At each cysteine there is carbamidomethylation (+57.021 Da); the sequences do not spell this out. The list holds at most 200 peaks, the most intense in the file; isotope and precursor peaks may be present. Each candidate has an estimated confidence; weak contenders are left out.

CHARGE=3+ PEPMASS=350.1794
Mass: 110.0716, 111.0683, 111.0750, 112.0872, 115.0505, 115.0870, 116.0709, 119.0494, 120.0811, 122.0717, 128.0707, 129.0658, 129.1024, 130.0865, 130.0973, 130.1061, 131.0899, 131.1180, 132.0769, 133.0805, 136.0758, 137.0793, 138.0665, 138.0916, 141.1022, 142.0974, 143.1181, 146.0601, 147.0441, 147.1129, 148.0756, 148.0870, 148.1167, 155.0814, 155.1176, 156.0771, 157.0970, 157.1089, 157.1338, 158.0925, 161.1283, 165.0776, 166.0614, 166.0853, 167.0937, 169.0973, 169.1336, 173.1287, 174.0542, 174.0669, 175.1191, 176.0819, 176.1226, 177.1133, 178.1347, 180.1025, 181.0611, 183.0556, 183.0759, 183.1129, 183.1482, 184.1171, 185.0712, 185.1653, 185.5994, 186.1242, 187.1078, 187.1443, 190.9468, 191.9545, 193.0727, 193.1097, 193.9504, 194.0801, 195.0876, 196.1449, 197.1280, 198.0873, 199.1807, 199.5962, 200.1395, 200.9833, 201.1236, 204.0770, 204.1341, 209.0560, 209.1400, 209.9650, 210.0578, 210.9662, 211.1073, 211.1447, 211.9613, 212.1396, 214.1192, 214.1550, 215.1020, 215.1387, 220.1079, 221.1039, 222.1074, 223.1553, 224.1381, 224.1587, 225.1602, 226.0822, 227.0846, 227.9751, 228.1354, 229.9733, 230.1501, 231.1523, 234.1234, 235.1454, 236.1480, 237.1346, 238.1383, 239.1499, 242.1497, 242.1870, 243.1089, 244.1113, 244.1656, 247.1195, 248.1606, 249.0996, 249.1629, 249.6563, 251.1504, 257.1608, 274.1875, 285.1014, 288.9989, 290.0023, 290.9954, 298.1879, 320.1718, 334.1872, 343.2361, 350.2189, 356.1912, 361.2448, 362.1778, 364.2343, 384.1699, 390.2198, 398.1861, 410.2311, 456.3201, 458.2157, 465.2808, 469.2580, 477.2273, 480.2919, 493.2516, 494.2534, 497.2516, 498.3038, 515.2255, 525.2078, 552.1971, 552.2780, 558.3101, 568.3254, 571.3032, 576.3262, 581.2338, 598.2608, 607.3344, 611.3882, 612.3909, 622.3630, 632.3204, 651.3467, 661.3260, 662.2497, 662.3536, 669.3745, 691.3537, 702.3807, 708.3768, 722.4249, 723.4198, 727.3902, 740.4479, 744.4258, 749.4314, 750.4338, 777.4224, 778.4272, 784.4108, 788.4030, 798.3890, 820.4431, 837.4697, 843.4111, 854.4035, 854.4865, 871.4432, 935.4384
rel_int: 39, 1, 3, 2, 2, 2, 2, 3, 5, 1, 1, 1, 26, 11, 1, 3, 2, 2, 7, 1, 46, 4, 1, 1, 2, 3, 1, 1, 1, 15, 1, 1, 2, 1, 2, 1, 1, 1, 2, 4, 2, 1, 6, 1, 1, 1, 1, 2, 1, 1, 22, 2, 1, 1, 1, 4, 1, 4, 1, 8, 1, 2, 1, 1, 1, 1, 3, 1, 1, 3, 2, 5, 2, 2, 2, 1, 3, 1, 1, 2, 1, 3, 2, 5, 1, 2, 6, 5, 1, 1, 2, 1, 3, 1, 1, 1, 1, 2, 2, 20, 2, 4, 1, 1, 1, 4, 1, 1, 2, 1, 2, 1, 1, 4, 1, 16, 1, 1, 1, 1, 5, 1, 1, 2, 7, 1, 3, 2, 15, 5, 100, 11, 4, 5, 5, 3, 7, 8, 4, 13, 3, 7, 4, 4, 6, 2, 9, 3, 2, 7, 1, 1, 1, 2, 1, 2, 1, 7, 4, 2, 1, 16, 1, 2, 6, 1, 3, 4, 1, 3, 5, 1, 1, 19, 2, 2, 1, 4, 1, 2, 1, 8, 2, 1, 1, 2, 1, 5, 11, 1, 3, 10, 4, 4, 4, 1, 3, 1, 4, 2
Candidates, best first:
- IM[Oxidation]HVYDVR	99%
Modifications: oxidation on M2; Chemical formula: C46H73N13O13S; Precursor mass error: -0.7 ppm; Explained intensity: 38%; Backbone bonds with an ion: 6 of 7; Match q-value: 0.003; Observed mass: 1047.516 Da
Peak identities: 110.0716 -> Imm-H, 111.0750 -> Imm-H isotope, 112.0872 -> Imm-R-NH3, 136.0758 -> Imm-Y, 137.0793 -> Imm-Y isotope, 157.1089 -> y1-H2O, 158.0925 -> y1-NH3, 175.1191 -> y1, 176.1226 -> y1 isotope, 197.1280 -> b2-CH4SO, 199.5962 -> b3^2+, 257.1608 -> y2-NH3, 274.1875 -> y2, 334.1872 -> b3-CH4SO, 384.1699 -> int(M[Oxidation]HV), 398.1861 -> b3, 469.2580 -> a4, 497.2516 -> b4, 515.2255 -> int(HVYD), 552.2780 -> y4, 651.3467 -> y5, 788.4030 -> y6, 871.4432 -> y7-CH4SO, 935.4384 -> y7

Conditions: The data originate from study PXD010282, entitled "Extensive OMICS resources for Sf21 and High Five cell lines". Organisms in this study: Spodoptera frugiperda and Trichoplusia ni. The sample: strain: Sf21; material: cells; extract: tryptic peptides, high pH reversed-phase prefractionated; method: MaxQuant Andromeda peak list, HCD FTMS. The digesting enzyme was trypsin. Charge deconvolution was applied to those fragments whose charge was readable.